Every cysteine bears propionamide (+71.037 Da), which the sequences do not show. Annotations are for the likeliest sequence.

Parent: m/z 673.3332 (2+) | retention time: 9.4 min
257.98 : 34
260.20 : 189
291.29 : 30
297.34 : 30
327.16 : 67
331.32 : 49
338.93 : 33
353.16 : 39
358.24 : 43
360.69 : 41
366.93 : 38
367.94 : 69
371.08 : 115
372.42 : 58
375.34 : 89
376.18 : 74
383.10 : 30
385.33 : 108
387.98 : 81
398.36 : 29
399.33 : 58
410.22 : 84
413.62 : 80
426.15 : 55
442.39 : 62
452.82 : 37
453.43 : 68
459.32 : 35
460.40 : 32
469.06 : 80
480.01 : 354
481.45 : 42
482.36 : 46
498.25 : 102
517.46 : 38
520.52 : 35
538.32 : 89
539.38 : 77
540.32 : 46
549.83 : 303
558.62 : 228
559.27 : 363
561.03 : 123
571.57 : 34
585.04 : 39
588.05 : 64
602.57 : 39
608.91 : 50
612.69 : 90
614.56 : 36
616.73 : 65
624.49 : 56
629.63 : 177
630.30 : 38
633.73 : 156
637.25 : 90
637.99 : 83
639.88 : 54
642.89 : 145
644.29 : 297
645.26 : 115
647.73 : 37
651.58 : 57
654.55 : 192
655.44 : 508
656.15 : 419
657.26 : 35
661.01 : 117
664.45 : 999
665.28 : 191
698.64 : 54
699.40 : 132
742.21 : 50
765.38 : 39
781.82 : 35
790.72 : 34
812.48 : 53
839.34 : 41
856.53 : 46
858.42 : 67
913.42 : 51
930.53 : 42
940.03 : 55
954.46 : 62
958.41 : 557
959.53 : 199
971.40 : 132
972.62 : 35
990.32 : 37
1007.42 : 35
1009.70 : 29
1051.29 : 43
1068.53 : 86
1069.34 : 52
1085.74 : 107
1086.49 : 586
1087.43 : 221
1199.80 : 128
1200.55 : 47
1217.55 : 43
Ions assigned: 260.20 (y2); 358.24 (y3-NH3); 371.08 (b4-NH3); 375.34 (y3); 387.98 (b4); 480.01 (y9²⁺); 538.32 (b6-H2O); 549.83 (y11-H2O²⁺); 559.27 (y11²⁺); 561.03 (y5); 644.29 (y6-H2O); 645.26 (y6-H2O+i); 664.45 (prec-H2O²⁺); 839.34 (b9-NH3); 856.53 (b9); 954.46 (b10-NH3); 958.41 (y9); 959.53 (y9+i); 971.40 (b10); 1068.53 (b11-H2O); 1086.49 (b11); 1087.43 (b11+i)
Proposed sequence: NDGTPAKTADDLK
Confidence: confident
Mods: none; Calculated monoisotopic mass: 1344.6521 Da; Precursor error: -0.2 ppm; Intensity explained: 46%; Protein match: Basic amino acid ABC transporter substrate-binding protein (CPZ25_003260, A0A4V1GLN2); Residues: 131-143; Taxon: Eubacterium maltosivorans; Residues the ladder does not order: N1-D2, G3-T4, P5-T8, L12-K13

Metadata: Organism: Eubacterium maltosivorans. Protease for the digest: trypsin. Fragmentation was carried out by CID, with LTQ Orbitrap as the instrument. MS2 resolution: low (0.5 m/z tolerance).